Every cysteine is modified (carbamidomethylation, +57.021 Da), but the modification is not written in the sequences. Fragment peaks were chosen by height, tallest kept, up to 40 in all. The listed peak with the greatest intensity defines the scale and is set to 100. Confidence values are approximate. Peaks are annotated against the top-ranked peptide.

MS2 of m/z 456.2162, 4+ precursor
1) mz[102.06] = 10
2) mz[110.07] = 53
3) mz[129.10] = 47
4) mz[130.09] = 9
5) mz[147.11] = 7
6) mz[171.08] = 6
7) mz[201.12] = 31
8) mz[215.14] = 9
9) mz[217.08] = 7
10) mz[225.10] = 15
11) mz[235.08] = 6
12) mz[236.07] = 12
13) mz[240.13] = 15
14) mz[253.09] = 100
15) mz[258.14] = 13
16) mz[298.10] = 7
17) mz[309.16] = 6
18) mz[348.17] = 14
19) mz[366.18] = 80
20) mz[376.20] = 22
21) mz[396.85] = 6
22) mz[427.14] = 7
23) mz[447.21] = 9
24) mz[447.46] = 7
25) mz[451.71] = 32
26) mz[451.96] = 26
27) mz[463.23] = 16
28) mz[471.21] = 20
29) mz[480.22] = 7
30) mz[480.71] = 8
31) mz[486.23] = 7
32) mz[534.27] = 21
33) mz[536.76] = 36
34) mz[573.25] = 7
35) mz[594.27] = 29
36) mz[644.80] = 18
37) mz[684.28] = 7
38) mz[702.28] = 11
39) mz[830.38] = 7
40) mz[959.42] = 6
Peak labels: 102.06 Imm-E, 110.07 Imm-H, 129.10 y1-H2O, 130.09 y1-NH3, 147.11 y1, 217.08 internal TD, 225.10 a2, 235.08 b2-H2O, 253.09 b2, 258.14 y2-H2O, 298.10 internal CH, 309.16 b6-H2O++, 348.17 b3-H2O, 366.18 b3, 427.14 internal ECH, 451.71 precursor-H2O++++, 451.96 precursor-NH3++++, 463.23 b4, 471.21 y7-H2O++, 480.22 y7++, 480.71 y7++ isotope, 486.23 y12+++, 534.27 b5, 536.76 y8++, 573.25 y4, 594.27 y9++, 644.80 y10++, 684.28 y5-H2O, 702.28 y5, 830.38 y6, 959.42 y7
Rank 1: DHLPATDIEKECHEK, probability 0.99
Mods: only the fixed ones | Calculated monoisotopic mass: 1820.8363 Da | Precursor error: -0.3 ppm | Backbone bonds with an ion: 11 of 14

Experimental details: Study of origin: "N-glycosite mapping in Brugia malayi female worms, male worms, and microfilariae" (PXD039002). Organism(s): Brugia malayi. Recorded for this sample: material: whole worms; time: adult male; treatment: PNGase F deglycosylation in 18O water; extract: total tryptic peptides (no enrichment). Digestion: trypsin. Which instrument? Q Exactive.